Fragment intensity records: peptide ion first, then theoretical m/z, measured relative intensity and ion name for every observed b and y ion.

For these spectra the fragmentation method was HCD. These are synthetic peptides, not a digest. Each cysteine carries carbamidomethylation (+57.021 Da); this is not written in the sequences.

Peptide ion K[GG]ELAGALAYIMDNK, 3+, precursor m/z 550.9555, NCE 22
147.113 (10)(y1) 261.156 (100)(y2) 310.657 (80)(y5^2+) 342.687 (70)(b6^2+) 372.188 (20)(b2) 376.183 (140)(y3)
392.189 (350)(y6^2+) 399.229 (340)(b7^2+) 427.707 (160)(y7^2+) 434.748 (400)(b8^2+) 484.250 (80)(y8^2+) 485.272 (20)(b3)
507.223 (669)(y4) 516.280 (210)(b9^2+) 548.279 (10)(y10^2+) 556.309 (30)(b4) 572.822 (110)(b10^2+) 613.330 (60)(b5)
620.307 (769)(y5) 638.342 (10)(b11^2+) 684.367 (899)(b6) 695.855 (20)(b12^2+) 783.371 (999)(y6) 797.452 (629)(b7)
854.408 (490)(y7) 868.489 (719)(b8) 967.492 (40)(y8) 1031.552 (250)(b9) 1144.636 (10)(b10)

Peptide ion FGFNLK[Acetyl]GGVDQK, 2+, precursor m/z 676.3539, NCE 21
147.113 (120)(y1) 205.097 (60)(b2) 275.171 (370)(y2) 352.166 (100)(b3) 375.203 (10)(b6^2+) 390.198 (280)(y3)
432.224 (50)(b8^2+) 443.753 (10)(y8^2+) 466.208 (150)(b4) 489.267 (60)(y4) 500.775 (110)(y9^2+) 546.288 (140)(y5)
574.309 (380)(y10^2+) 579.293 (260)(b5) 602.820 (110)(y11^2+) 603.310 (999)(y6) 749.398 (370)(b6) 773.415 (719)(y7)
806.420 (50)(b7) 863.441 (20)(b8) 886.499 (230)(y8) 962.509 (120)(b9) 1000.542 (260)(y9) 1077.536 (270)(b10)
1147.611 (30)(y10) 1204.632 (40)(y11) 1205.595 (80)(b11)

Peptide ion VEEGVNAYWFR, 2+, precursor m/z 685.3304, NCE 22
175.119 (110)(y1) 229.118 (999)(b2) 322.187 (260)(y2) 358.161 (280)(b3) 415.182 (240)(b4) 428.709 (10)(y6^2+)
508.267 (410)(y3) 514.251 (260)(b5) 571.275 (400)(y9^2+) 628.294 (70)(b6) 635.796 (170)(y10^2+) 671.330 (529)(y4)
699.331 (120)(b7) 742.367 (300)(y5) 856.410 (959)(y6) 862.394 (70)(b8) 955.478 (130)(y7) 1012.500 (500)(y8)
1048.473 (30)(b9) 1141.542 (759)(y9) 1195.542 (20)(b10) 1270.585 (60)(y10)

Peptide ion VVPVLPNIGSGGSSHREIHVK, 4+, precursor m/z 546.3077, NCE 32
147.113 (90)(y1) 199.144 (240)(b2) 246.181 (80)(y2) 261.161 (60)(y6^3+) 296.197 (20)(b3) 383.240 (60)(y3)
395.265 (10)(b4) 402.883 (20)(y11^3+) 431.893 (70)(y12^3+) 450.901 (40)(y13^3+) 496.324 (40)(y4) 508.349 (40)(b5)
546.799 (290)(y9^2+) 558.961 (130)(y16^3+) 575.310 (100)(y10^2+) 596.655 (110)(y17^3+) 603.821 (330)(y11^2+) 647.337 (420)(y12^2+)
662.029 (160)(y19^3+) 675.847 (999)(y13^2+) 719.445 (20)(b7) 732.389 (110)(y14^2+) 789.411 (100)(y15^2+) 837.937 (799)(y16^2+)
894.479 (190)(y17^2+) 918.527 (10)(y7) 944.013 (20)(y18^2+) 1350.687 (10)(y13)

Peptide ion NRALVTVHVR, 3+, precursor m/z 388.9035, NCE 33
171.598 (10)(b3^2+) 175.119 (500)(y1) 206.127 (430)(y3^2+) 255.661 (60)(y4^2+) 271.151 (170)(b2) 274.187 (390)(y2)
306.185 (40)(y5^2+) 328.198 (40)(b6^2+) 342.188 (440)(b3) 411.246 (979)(y3) 455.272 (999)(b4) 510.315 (440)(y4)
554.341 (450)(b5) 611.362 (689)(y5) 655.389 (260)(b6) 710.431 (80)(y6) 754.457 (70)(b7)

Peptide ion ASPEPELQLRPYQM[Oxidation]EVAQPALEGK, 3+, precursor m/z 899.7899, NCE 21
159.076 (54)(b2) 204.134 (27)(y2) 385.172 (243)(b4) 614.351 (81)(y6) 724.351 (27)(b7) 788.887 (108)(y14^2+)
813.446 (81)(y8) 866.938 (108)(y15^2+) 923.480 (81)(y16^2+) 942.962 (27)(b16^2+) 987.509 (108)(y17^2+) 1042.510 (54)(b18^2+)
1044.051 (81)(y18^2+) 1121.595 (54)(b10) 1157.099 (999)(y20^2+) 1221.620 (54)(y21^2+) 1270.147 (108)(y22^2+)

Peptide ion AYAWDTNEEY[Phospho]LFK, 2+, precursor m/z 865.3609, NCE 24
147.113 (160)(y1) 235.108 (589)(b2) 294.181 (160)(y2) 306.145 (659)(b3) 407.265 (80)(y3) 492.224 (240)(b4)
607.251 (170)(b5) 650.295 (80)(y4) 708.299 (50)(b6) 712.792 (509)(y10^2+) 748.311 (699)(y11^2+) 779.338 (140)(y5)
829.842 (60)(y12^2+) 908.380 (60)(y6) 1022.423 (310)(y7) 1123.471 (519)(y8) 1238.498 (999)(y9) 1424.577 (390)(y10)
1495.614 (150)(y11)

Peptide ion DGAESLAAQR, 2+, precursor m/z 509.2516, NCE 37
173.056 (609)(b2) 175.119 (280)(y1) 244.093 (270)(b3) 303.178 (80)(y2) 373.135 (50)(b4) 374.215 (280)(y3)
445.252 (669)(y4) 460.167 (20)(b5) 558.336 (390)(y5) 645.368 (999)(y6) 774.410 (450)(y7) 845.448 (100)(y8)
902.469 (70)(y9)

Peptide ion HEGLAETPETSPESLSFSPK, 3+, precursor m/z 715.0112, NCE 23
244.166 (133)(y2) 331.198 (133)(y3) 496.258 (799)(y9^2+) 508.251 (133)(b5) 533.246 (133)(b10^2+) 539.774 (133)(y10^2+)
565.298 (133)(y5) 637.294 (200)(b6) 703.346 (999)(y13^2+) 738.342 (733)(b7) 765.414 (133)(y7) 894.457 (67)(y8)
964.437 (266)(b9) 991.509 (799)(y9) 1065.485 (67)(b10) 1078.542 (200)(y10) 1152.517 (266)(b11) 1179.589 (133)(y11)